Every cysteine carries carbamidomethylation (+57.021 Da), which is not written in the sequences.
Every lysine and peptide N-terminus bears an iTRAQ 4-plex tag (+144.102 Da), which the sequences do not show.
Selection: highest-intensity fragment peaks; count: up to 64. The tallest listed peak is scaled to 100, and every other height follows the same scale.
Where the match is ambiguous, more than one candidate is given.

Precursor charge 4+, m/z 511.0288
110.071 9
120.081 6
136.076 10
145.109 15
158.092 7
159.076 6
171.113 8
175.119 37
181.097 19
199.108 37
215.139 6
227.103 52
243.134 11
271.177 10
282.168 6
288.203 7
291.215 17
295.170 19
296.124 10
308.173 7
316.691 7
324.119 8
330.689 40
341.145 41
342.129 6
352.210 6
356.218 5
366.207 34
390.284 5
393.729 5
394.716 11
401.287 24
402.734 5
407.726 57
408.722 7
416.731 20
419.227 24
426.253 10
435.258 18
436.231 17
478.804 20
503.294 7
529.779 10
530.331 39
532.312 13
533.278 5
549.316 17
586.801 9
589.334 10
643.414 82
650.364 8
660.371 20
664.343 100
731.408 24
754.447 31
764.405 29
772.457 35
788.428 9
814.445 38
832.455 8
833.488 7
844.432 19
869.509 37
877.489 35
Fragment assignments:
  110.07 imm(H)
  145.11 whole tag
  158.09 y1-NH3
  171.11 int LG
  175.12 y1
  181.10 int TP-H2O
  199.11 int TP
  215.14 int EI-CO
  227.10 int PE
  243.13 int EI
  271.18 y2-NH3
  282.17 b1
  288.20 y2
  295.17 b4 2+
  308.17 int HLG
  330.69 b5 2+
  341.15 int PEN
  356.22 int IEL
  366.21 b6 2+
  401.29 y3
  407.73 b7-H2O 2+
  416.73 b7 2+
  419.23 b2
  426.25 y7-H2O 2+
  435.26 y7 2+
  529.78 b9 2+
  530.33 y4
  532.31 b3
  586.80 b10 2+
  589.33 b4
  643.41 y5
  660.37 b5
  731.41 b6
  754.45 y6-H2O
  772.46 y6
  814.45 b7-H2O
  832.46 b7
  869.51 y7
First choice: HHLGAATPENPEIELLR - 0.99
Modifications: only the fixed ones
Molecular formula: C87[13C]3H145N26[15N]O27
Matched intensity: 70%
From protein: c-Myc-binding protein (Mycbp, Q9EQS3)
Taxon: Mus musculus
Measured neutral mass: 2040.086 Da
Order not fixed by the main ion series: P8-E9

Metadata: The sample analysed here came from Mus musculus. Sample details: material: sperm; itraq mix: Cmtm4 knockout and wild type. Cleaved with trypsin. Acquired on Q Exactive.